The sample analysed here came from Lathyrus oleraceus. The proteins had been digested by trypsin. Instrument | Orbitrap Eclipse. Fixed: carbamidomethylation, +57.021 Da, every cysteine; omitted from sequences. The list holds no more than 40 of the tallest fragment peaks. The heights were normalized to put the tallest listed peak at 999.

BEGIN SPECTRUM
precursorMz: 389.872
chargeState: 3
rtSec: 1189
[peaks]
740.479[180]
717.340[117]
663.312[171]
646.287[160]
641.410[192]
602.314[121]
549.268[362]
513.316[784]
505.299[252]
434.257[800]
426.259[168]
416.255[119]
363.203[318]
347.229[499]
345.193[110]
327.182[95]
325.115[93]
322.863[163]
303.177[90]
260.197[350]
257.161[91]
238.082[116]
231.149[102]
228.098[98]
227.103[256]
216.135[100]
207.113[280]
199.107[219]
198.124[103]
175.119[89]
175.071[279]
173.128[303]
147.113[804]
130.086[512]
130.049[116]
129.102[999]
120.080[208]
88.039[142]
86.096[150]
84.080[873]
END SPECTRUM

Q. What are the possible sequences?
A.
1. KSFADNASSLK, 0.99

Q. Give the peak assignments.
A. 84.080 (immonium K-NH3), 86.096 (immonium L/I), 88.039 (immonium D), 120.080 (immonium F), 129.102 (y1-H2O), 130.086 (y1-NH3), 147.113 (y1), 175.071 (int(SS)), 198.124 (b2-H2O), 199.107 (b2-NH3), 216.135 (b2), 260.197 (y2), 345.193 (b3-H2O), 347.229 (y3), 363.203 (b3), 416.255 (y4-H2O), 434.257 (y4), 505.299 (y5), 549.268 (b5), 602.314 (y6-NH3), 646.287 (b6-NH3), 663.312 (b6), 717.340 (y7-NH3)

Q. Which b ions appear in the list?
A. b2, b3, b5 and b6.

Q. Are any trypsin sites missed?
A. Cleavage did not occur after K1; the total is 1.